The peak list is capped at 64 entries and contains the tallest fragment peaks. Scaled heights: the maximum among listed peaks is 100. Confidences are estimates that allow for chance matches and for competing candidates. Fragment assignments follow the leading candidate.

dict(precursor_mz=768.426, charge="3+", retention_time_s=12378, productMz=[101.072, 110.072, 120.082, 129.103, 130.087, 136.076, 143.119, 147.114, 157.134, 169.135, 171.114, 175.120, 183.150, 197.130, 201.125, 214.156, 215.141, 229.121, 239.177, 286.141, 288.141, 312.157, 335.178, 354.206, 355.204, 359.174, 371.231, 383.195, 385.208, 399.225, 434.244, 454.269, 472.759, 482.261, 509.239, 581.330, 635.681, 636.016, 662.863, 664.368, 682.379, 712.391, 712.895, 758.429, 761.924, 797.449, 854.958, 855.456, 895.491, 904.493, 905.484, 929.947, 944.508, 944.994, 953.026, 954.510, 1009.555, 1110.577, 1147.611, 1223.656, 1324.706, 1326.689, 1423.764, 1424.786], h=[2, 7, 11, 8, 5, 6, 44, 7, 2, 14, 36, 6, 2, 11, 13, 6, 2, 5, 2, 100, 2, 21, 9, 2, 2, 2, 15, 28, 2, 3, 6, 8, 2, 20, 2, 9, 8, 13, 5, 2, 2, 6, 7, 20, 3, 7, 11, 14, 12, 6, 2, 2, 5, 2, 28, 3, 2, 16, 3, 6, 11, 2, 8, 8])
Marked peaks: y1 at 147.114; y3 at 335.178; y4 at 434.244; y7 at 758.429; y8 at 895.491; y10 at 1110.577; y11 at 1223.656; y12 at 1324.706; y12²⁺ at 662.863; y13 at 1423.764; y13²⁺ at 712.391; y14²⁺ at 761.924; y15²⁺ at 797.449; y16²⁺ at 854.958; y17²⁺ at 904.493; y18²⁺ at 953.026; y19²⁺ at 1009.555; b2 at 171.114; b3 at 286.141; b4 at 399.225; y1-H2O at 129.103; y1-NH3 at 130.087; y18-NH3²⁺ at 944.508; a2 at 143.119; a4 at 371.231; int(PV-CO) at 169.135; int(PV) at 197.130; int(VT) at 201.125; int(TL) at 215.141; int(LD) at 229.121; int(VGM) at 288.141; int(PVD) at 312.157; int(PVDA) at 383.195; int(VDAV) at 385.208; int(PVDAV) at 482.261; int(PVDAVV) at 581.330; imm. Q at 101.072; imm. H at 110.072; y13²⁺ isotope at 712.895; y16²⁺ isotope at 855.456
Candidates, best first:
* GLDLPVDAVVTLSQHPNIVGMK, high, 99%
Formula: C102H171N27O31S | Calculated monoisotopic mass: 2302.2355 Da | Measured neutral mass: 2302.256 Da

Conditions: The sample was prepared from Homo sapiens. The sample: method: Q Exactive, LC-MS/MS. The fragments were produced by HCD.